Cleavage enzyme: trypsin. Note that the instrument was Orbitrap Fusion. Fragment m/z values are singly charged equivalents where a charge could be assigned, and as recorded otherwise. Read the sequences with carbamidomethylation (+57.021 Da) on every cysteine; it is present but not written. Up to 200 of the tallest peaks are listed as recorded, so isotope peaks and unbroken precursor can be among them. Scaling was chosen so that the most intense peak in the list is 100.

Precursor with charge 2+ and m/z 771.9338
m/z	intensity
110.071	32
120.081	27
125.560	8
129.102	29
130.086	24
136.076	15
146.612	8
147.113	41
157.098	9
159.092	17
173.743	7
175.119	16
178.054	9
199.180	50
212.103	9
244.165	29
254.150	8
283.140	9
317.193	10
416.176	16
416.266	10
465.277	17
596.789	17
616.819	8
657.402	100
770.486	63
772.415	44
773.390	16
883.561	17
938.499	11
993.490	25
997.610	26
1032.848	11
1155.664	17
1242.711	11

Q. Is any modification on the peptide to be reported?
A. Modifications to report: none.

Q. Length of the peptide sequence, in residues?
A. It contains 17 residues.

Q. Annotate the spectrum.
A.
- 175.119: y1 +R
- 317.193: y3 +AA
- 416.266: y4 +V
- 657.402: y7 +GAL
- 883.561: y9 +LI
- 997.610: y10 +N
- 1155.664: y12 +GT
- 1242.711: y13 +S
- 157.098: b2 +VG
- 283.140: b4-H2O
- 129.102: a2

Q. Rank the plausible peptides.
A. VGGSSGTNLIGALVAAR
Estimated probability: 99%

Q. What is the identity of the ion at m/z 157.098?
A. The peak at m/z 157.098 is the ion b2, which here means the first 2 residues (VG), charge 1+.

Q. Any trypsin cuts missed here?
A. Count: 0.

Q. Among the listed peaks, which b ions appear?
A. b2.

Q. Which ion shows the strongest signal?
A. m/z 657.402 is identified as y7, representing the last 7 residues (GALVAAR), charge 1+.